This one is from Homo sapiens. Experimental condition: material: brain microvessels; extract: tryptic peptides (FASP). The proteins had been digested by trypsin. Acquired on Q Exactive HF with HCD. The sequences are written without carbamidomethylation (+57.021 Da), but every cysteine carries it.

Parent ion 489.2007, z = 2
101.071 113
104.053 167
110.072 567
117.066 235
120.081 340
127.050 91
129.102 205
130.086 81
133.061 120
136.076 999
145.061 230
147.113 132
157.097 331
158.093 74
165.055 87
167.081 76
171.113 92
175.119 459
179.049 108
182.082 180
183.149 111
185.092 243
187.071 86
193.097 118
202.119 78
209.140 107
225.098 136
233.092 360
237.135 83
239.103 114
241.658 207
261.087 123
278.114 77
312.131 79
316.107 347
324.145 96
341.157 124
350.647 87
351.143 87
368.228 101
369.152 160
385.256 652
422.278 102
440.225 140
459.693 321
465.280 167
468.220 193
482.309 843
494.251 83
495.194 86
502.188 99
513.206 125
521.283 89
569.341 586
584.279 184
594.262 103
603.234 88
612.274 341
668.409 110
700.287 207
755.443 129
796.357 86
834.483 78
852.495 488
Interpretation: YNPTWHC - 0.70
Precursor neutral mass: 976.387 Da
Annotated peaks:
- 110.072: H immonium
- 136.076: Y immonium
- 179.049: y1+
- 261.087: b2-NH3+
- 278.114: b2+
- 316.107: y2+
- 350.647: y5++
- 502.188: y3+
- 603.234: y4+
- 700.287: y5+